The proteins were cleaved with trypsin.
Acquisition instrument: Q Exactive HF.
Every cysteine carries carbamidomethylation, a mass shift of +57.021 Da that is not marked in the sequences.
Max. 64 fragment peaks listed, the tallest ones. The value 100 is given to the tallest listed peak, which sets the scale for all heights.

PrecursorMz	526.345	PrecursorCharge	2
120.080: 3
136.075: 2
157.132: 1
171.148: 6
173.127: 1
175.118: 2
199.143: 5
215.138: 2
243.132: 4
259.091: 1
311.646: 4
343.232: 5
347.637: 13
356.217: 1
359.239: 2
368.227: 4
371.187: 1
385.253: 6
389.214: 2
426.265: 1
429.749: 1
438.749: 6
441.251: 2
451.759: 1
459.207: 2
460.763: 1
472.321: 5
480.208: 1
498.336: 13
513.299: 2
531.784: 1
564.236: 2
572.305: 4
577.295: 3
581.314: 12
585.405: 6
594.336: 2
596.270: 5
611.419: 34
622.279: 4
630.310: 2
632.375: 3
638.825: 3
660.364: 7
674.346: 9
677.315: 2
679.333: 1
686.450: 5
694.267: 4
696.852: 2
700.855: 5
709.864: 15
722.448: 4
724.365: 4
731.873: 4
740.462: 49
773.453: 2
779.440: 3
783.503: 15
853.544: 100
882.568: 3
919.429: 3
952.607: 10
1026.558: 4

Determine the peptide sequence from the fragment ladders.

The precursor has m/z 526.345 and charge 2+, which gives a neutral mass of 1050.675 Da.

y series, read from the C-terminus, beginning at water plus a proton (19.018):
y1 175.118: +156.100 = R
y3 385.253: +210.135 = maybe L/I + P; order not shown
y4 498.336: +113.083 = L/I
y5 611.419: +113.083 = L/I
y6 740.462: +129.043 = E
y7 853.544: +113.082 = L/I
y8 952.607: +99.063 = V
From the final y ion to the whole peptide (MH+): 99.08 = V

What the steps support is VVLELL[210.135]R; they leave the rest open. Leu and Ile weigh the same, so both are written L.

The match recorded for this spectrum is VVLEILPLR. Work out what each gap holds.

- PL: calculated 210.137, observed 210.135
The whole peptide comes to 1050.680 Da, against 1050.675 measured.

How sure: 0.99
Peak assignments: a2 at 171.148, y1 at 175.118, b2 at 199.143, internal LE-CO at 215.138, internal LE at 243.132, internal LEI at 356.217, y3-NH3 at 368.227, y3 at 385.253, y4 at 498.336, y5 at 611.419, y6-H2O at 722.448, y6 at 740.462, y7 at 853.544, y8 at 952.607